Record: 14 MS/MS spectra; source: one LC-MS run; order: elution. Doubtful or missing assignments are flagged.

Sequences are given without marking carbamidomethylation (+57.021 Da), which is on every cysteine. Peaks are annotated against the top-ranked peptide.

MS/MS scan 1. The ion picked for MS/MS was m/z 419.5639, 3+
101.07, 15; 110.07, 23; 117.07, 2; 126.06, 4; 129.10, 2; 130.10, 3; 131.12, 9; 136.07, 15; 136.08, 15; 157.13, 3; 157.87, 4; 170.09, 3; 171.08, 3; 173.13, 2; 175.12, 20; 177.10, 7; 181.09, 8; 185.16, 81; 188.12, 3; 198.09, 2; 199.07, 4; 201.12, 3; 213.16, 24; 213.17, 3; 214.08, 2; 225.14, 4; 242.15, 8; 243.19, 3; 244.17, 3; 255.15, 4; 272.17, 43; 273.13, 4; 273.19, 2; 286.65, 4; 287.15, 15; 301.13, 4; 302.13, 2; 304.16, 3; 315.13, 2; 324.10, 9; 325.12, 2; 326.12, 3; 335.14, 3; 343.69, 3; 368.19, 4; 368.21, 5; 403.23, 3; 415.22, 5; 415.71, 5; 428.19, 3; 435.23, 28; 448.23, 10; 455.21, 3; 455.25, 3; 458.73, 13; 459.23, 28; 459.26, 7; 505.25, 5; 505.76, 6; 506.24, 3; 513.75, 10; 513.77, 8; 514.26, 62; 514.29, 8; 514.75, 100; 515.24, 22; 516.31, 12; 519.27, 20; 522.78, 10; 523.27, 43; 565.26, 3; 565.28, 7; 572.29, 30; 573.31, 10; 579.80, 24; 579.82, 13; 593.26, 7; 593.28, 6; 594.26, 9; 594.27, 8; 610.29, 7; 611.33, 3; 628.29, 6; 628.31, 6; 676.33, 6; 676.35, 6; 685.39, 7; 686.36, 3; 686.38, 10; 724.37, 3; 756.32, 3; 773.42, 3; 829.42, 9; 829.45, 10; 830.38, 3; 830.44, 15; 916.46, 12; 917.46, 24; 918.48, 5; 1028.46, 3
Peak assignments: y1 = 175.12, y2 = 272.17, y3 = 435.23, y4²⁺ = 286.65, y7 = 829.42, y7²⁺ = 415.22, y8 = 916.46, y8²⁺ = 458.73, b2 = 213.16, b6 = 572.29, b7 = 685.39, y9-H2O²⁺ = 513.75, y9-NH3²⁺ = 514.26, a2 = 185.16, Imm-Q = 101.07, Imm-H = 110.07, Imm-Y = 136.08
First choice: VLQSGSIHYPR - secure
Cleavages seen: 8 of 10

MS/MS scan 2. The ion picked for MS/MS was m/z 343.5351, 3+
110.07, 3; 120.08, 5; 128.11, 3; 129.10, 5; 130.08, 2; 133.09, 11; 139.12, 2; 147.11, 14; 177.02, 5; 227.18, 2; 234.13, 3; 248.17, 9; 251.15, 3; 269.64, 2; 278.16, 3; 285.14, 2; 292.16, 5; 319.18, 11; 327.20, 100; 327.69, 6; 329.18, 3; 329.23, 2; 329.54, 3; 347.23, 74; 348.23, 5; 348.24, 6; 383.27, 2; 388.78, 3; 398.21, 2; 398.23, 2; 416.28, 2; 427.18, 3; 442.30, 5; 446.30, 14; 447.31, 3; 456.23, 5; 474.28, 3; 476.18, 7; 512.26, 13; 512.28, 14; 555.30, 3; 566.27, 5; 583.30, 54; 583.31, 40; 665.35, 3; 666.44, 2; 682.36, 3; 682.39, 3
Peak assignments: y1 = 147.11, y3 = 347.23, y4 = 446.30, b2 = 251.15, b3 = 398.21, b4 = 512.26, b5 = 583.30, b5²⁺ = 292.16, b6 = 682.36, y1-H2O = 129.10, y3-H2O = 329.23, b5-NH3 = 566.27, b6-NH3 = 665.35, a5 = 555.30, Imm-F = 120.08, y3 13C = 348.23
First choice: LHFNAVVTK - secure
Cleavages seen: 6 of 8

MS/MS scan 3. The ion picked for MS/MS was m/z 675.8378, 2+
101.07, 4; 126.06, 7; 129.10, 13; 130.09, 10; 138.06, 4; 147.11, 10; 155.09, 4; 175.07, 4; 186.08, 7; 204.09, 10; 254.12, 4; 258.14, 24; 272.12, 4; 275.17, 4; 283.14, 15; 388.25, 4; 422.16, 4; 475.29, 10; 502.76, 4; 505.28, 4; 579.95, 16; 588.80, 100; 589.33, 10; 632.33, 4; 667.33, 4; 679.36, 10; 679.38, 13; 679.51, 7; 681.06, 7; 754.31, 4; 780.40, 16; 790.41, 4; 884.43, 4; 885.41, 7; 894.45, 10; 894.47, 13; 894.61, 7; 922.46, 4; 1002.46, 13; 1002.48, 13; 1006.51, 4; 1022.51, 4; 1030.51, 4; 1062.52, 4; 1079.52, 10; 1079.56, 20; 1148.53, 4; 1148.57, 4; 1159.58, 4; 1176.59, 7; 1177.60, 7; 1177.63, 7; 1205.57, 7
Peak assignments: y1 = 147.11, y2 = 275.17, y3 = 388.25, y4 = 475.29, y6 = 679.38, y7 = 780.40, y8 = 894.47, y9 = 1022.51, y10 = 1079.56, y11 = 1176.59, y11²⁺ = 588.80, y12²⁺ = 632.33, b2 = 175.07, b3 = 272.12, y1-H2O = 129.10, y1-NH3 = 130.09, y2-NH3 = 258.14, y9-H2O²⁺ = 502.76, y10-NH3 = 1062.52, y11-NH3 = 1159.58, b3-H2O = 254.12, parent-NH3²⁺ = 667.33, int. PGQ = 283.14, y11 13C = 1177.60
First choice: SSPGQNTGFSIQK - secure
Cleavages seen: 11 of 12

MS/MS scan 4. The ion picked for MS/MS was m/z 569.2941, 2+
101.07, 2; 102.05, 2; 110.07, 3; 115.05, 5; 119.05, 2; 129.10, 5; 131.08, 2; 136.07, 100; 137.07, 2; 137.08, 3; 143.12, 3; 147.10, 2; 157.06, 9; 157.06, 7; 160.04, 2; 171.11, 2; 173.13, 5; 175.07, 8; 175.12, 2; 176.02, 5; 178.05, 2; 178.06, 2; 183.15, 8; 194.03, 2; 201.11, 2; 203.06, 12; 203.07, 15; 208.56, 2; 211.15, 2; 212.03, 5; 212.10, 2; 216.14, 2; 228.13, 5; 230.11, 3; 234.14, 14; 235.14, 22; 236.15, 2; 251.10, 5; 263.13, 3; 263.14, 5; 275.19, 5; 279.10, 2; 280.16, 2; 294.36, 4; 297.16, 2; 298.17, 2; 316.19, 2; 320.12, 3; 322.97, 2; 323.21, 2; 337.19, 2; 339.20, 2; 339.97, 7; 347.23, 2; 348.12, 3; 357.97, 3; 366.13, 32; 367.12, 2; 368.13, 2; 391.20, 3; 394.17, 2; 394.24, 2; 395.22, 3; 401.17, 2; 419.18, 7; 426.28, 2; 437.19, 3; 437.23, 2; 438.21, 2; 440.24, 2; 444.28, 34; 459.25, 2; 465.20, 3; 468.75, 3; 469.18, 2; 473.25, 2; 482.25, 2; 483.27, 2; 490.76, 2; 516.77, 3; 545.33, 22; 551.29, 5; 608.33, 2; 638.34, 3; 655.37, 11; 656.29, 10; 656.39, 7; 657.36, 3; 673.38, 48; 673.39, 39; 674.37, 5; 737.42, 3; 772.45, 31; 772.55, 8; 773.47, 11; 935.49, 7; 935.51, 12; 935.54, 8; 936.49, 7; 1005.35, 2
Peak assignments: y2 = 234.14, y3 = 347.23, y4 = 444.28, y5 = 545.33, y6 = 673.39, y7 = 772.45, y8 = 935.51, b2 = 203.06, b3 = 366.13, b4 = 465.20, y1-H2O = 129.10, y6-H2O = 655.37, y8-H2O²⁺ = 459.25, y9-H2O²⁺ = 516.77, b3-H2O = 348.12, a2 = 175.07, a4 = 437.19, int. PI-CO = 183.15, int. PI = 211.15, int. QT-H2O = 212.10, int. VQ = 228.13, int. QT = 230.11, int. YV-CO = 235.14, int. DY-CO = 251.10, int. YV = 263.13, int. DY = 279.10, int. PIS-H2O = 280.16, int. PIS = 298.17, int. YVQ = 391.20, int. QTPI = 440.24, Imm-Q = 101.07, Imm-Y = 136.07, Imm-Y 13C = 137.08, y7 13C = 773.47
First choice: SDYVQTPISK - secure
Cleavages seen: 7 of 9

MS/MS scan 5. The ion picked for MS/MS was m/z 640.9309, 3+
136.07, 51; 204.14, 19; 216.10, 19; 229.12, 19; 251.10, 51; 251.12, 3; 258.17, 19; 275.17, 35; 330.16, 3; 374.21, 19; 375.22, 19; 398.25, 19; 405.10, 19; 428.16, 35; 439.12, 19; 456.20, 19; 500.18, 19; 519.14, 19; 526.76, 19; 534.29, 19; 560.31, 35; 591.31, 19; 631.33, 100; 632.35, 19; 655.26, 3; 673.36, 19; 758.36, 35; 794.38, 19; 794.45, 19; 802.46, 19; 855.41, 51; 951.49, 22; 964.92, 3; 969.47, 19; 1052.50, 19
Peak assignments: y2 = 204.14, y3 = 275.17, y5 = 534.29, y6 = 631.33, y7 = 794.38, b3 = 439.12, a2 = 251.10, int. CDE = 405.10
First choice: DYCDETNTQYPCVAGK - probable
Cleavages seen: 6 of 15

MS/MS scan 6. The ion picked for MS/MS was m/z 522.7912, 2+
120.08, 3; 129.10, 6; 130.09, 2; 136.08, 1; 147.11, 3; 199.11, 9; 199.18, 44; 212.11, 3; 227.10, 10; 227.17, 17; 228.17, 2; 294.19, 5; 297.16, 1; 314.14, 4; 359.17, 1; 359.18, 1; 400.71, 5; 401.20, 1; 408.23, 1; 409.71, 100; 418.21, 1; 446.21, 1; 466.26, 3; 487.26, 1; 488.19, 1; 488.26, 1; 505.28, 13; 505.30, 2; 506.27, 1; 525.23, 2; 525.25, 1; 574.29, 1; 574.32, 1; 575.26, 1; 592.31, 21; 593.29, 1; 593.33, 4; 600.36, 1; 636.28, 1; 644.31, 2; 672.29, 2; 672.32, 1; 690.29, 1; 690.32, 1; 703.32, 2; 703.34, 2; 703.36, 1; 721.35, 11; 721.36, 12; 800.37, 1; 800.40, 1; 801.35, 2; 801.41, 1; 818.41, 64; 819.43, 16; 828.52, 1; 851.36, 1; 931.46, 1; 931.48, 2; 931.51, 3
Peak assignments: y1 = 147.11, y2 = 294.19, y3 = 408.23, y4 = 505.28, y5 = 592.31, y6 = 721.35, y7 = 818.41, y7²⁺ = 409.71, y8 = 931.48, y8²⁺ = 466.26, b2 = 227.17, y1-H2O = 129.10, y1-NH3 = 130.09, y4-H2O = 487.26, y4-NH3 = 488.26, y5-H2O = 574.29, y6-H2O = 703.34, y7-H2O = 800.40, y7-NH3 = 801.41, y7-H2O²⁺ = 400.71, y7-NH3²⁺ = 401.20, a2 = 199.18, int. PE-CO = 199.11, int. PN = 212.11, int. PE = 227.10, int. PES = 314.14, int. PNF = 359.17, int. SPNF = 446.21, int. PESPN = 525.23, int. PESPNF = 672.29, Imm-F = 120.08
First choice: ILPESPNFK - secure
Cleavages seen: 8 of 8

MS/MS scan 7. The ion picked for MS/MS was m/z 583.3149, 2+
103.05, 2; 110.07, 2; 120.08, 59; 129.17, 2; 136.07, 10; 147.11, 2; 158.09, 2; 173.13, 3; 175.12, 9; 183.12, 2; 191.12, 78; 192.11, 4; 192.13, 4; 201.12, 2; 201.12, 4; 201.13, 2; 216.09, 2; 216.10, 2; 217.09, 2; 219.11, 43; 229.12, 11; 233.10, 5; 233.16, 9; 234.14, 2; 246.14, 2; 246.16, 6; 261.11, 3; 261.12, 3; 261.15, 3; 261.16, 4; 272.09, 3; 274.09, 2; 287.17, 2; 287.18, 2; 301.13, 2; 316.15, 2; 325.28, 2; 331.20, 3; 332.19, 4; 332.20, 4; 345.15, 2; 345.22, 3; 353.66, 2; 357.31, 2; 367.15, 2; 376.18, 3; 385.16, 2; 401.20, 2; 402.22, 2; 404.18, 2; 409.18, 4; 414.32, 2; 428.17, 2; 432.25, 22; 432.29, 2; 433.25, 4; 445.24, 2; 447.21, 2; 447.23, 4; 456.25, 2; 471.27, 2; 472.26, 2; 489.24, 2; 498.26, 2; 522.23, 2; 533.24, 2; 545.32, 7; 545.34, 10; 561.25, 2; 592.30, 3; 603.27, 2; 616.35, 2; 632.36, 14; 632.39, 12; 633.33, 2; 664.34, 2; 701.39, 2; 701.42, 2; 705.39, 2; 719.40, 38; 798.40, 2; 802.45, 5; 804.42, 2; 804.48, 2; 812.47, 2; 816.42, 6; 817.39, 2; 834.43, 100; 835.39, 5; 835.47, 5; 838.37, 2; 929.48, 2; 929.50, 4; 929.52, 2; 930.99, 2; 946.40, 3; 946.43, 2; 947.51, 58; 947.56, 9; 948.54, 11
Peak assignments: y1 = 175.12, y2 = 246.16, y3 = 345.22, y4 = 432.25, y5 = 545.34, y6 = 632.36, y7 = 719.40, y8 = 834.43, y9 = 947.51, b2 = 219.11, b3 = 332.20, b4 = 447.23, y1-NH3 = 158.09, y7-H2O = 701.39, y8-H2O = 816.42, y8-NH3 = 817.39, y9-H2O = 929.50, b6-H2O = 603.27, a2 = 191.12, int. SI-CO = 173.13, int. SI = 201.12, int. ID = 229.12, int. FI-CO = 233.16, int. FI = 261.16, int. IDS = 316.15, Imm-F = 120.08, y4 13C = 433.25
First choice: AFIDSSISVAR - secure
Cleavages seen: 9 of 10

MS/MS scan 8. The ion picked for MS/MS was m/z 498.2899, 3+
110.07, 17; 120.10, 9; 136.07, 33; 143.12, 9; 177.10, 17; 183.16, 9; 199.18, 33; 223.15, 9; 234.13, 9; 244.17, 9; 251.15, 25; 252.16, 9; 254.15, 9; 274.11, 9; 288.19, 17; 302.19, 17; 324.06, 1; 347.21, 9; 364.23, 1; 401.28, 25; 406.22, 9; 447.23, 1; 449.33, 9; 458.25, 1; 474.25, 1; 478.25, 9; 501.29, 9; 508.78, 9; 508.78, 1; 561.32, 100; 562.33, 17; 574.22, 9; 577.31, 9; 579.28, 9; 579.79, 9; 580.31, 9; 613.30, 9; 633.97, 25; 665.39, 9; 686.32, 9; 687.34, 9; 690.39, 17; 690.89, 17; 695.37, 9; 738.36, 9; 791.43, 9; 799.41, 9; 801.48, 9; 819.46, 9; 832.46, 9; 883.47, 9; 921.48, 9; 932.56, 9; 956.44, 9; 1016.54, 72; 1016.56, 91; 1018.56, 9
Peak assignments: y2 = 288.19, y3 = 401.28, y4 = 561.32, y7 = 832.46, y9 = 1016.56, y9²⁺ = 508.78, y10²⁺ = 577.31, y12²⁺ = 690.39, b8 = 819.46, b9 = 932.56, b8-H2O = 801.48, a2 = 199.18, int. LH-CO = 223.15, int. LH = 251.15, int. ILH = 364.23, Imm-H = 110.07, int. LH 13C = 252.16, y12²⁺ 13C = 690.89
First choice: IILHPSTGLCILR - probable
Cleavages seen: 8 of 12

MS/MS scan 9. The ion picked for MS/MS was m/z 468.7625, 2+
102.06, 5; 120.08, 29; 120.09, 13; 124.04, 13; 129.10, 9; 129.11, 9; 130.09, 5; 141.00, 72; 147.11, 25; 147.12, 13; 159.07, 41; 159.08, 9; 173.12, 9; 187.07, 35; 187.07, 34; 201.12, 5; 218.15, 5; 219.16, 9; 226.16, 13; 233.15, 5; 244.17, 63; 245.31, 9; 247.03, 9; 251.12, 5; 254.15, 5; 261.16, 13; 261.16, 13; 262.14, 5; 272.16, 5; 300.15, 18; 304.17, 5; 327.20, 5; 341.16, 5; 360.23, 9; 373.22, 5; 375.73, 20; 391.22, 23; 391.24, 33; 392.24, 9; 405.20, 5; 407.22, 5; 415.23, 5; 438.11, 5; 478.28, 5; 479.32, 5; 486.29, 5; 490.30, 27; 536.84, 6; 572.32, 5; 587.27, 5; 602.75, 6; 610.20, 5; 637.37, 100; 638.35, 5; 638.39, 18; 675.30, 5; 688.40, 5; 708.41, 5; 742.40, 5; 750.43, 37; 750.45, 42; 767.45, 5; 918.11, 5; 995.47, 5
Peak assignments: y1 = 147.11, y2 = 244.17, y4 = 490.30, y5 = 637.37, y6 = 750.45, y6²⁺ = 375.73, b2 = 187.07, b3 = 300.15, y1-H2O = 129.10, y1-NH3 = 130.09, y2-H2O = 226.16, y3-H2O = 373.22, a2 = 159.07, a3 = 272.16, int. IF = 261.16, int. IFV = 360.23, Imm-E = 102.06, Imm-F = 120.08
First choice: GEIFVFPK - secure
Cleavages seen: 5 of 7

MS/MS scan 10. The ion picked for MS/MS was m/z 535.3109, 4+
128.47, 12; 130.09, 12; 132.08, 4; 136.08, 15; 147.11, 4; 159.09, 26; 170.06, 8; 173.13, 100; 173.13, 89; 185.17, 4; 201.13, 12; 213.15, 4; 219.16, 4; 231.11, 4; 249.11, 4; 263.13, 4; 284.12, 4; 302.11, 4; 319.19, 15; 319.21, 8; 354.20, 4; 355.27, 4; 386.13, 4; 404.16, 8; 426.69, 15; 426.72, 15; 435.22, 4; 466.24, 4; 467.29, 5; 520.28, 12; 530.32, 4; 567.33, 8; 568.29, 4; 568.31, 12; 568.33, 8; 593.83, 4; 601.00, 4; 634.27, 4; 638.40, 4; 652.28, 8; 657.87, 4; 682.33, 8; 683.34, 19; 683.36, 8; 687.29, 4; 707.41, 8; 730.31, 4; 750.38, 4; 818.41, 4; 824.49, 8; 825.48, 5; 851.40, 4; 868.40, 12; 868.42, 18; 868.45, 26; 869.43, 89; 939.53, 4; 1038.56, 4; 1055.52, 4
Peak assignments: y1 = 147.11, y7 = 825.48, y8 = 939.53, y11²⁺ = 657.87, y12²⁺ = 707.41, b3 = 355.27, b6 = 638.40, b8 = 824.49, y1-NH3 = 130.09, b7-H2O²⁺ = 354.20, Imm-Y = 136.08
First choice: KLLPDASVIYVNTHDVLLK - probable
Cleavages seen: 7 of 18

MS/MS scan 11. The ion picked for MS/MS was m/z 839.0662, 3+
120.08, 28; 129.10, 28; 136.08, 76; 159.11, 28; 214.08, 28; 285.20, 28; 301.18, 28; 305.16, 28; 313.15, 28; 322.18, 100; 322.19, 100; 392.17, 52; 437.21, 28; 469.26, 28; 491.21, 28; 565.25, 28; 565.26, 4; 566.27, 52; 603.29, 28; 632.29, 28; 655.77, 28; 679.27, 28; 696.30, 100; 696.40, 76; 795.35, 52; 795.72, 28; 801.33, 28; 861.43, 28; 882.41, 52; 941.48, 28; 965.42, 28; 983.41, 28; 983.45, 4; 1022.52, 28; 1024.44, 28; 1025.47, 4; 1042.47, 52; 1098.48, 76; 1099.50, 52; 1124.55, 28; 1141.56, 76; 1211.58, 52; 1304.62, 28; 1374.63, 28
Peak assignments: y2 = 322.19, y3 = 437.21, y5 = 565.26, y6 = 696.30, y7 = 795.35, y8 = 882.41, y9 = 983.45, y10 = 1098.48, y11 = 1211.58, y12 = 1374.63, b12 = 1042.47, b13 = 1141.56, b14 = 1304.62, y2-NH3 = 305.16, y4-NH3 = 491.21, y6-NH3 = 679.27, y9-H2O = 965.42, b12-H2O = 1024.44, b12-NH3 = 1025.47, b13-NH3 = 1124.55, a2 = 129.10, int. NPT = 313.15, Imm-F = 120.08, Imm-Y = 136.08
First choice: VGSISDNPTGGGVYLDTSVMGADFR - probable
Cleavages seen: 11 of 24
Protein match: L-ascorbate oxidase-like (VitviT2T_026951, A0ABY9DNC4)

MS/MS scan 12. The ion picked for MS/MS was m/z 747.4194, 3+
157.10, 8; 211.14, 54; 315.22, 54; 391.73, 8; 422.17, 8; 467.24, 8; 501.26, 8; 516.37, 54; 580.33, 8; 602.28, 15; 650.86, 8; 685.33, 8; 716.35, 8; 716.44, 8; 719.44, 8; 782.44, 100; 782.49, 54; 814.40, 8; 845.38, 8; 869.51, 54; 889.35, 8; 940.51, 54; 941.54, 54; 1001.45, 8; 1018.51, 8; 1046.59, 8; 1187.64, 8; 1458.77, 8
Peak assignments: y8 = 782.44, y8²⁺ = 391.73, y9 = 869.51, y10 = 940.51, b2 = 211.14, b11 = 1187.64, b12²⁺ = 650.86, b14 = 1458.77
First choice: LPDFAKPSFLAIASPPSLAAAR - uncertain

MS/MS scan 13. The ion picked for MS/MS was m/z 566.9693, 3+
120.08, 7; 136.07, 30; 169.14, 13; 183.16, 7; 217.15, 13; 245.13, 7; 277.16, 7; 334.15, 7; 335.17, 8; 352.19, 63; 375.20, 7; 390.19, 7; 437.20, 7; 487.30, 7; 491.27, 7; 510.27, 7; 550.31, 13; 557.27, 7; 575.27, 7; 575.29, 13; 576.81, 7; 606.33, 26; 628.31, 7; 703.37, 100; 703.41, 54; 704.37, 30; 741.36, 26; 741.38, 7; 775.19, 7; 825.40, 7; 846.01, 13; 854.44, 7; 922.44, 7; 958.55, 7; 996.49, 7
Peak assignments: y6 = 606.33, y7 = 703.37, y7²⁺ = 352.19, b2 = 245.13, b6 = 741.36, b7 = 854.44, int. PPTGFG = 557.27, Imm-Y = 136.07, y7 13C = 704.37
First choice: LMGYLYLAAPPTGFGK - probable
Cleavages seen: 5 of 15

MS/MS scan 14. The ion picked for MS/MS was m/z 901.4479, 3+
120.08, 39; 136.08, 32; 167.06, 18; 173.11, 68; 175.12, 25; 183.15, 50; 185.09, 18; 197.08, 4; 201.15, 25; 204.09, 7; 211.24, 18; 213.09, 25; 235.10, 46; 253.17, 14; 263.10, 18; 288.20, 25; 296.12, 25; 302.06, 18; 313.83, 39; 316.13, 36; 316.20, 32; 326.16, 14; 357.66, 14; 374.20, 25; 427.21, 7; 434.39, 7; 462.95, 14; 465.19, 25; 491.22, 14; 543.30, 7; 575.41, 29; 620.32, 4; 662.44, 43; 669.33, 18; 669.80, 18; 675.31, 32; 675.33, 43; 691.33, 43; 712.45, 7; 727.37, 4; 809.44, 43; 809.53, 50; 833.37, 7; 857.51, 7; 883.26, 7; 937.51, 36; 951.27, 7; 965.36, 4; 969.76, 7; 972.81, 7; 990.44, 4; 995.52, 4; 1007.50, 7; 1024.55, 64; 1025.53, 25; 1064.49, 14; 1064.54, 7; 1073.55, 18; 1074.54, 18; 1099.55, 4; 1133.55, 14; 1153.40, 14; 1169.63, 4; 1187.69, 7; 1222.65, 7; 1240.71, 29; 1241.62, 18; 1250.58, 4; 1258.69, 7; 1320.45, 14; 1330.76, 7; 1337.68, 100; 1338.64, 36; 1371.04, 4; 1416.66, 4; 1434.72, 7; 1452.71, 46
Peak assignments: y1 = 175.12, y2 = 288.20, y3²⁺ = 201.15, y7 = 809.44, y8 = 937.51, y9 = 1024.55, y12 = 1337.68, y12²⁺ = 669.33, y13 = 1452.71, b6 = 691.33, b9 = 1064.54, b11 = 1250.58, y9-NH3 = 1007.50, y11-H2O = 1222.65, y13-H2O = 1434.72, b10-H2O = 1133.55, int. PIY = 374.20, int. YSVD = 465.19, int. DFLD = 491.22, int. PIYSVD = 675.33, Imm-F = 120.08
First choice: TVDFLDPIYSVDPSESQFSSSILR - probable
Cleavages seen: 10 of 23

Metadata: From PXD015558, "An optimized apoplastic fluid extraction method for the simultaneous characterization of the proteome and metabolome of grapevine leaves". Species of origin: Vitis vinifera. The study optimises a vacuum-infiltration-centrifugation method to extract apoplastic fluid from grapevine leaves for simultaneous proteome and metabolome profiling. Two cultivars, Trincadeira and Regent, were sampled from clonal plants. Proteins were fractionated by 1D gel and digested in-gel. Recorded for this sample: material: leaf apoplastic fluid; extract: apoplastic proteins, methanol/ammonium acetate precipitated, in-gel trypsin digest. Enzyme used for proteolysis: trypsin. The data come from TripleTOF 6600.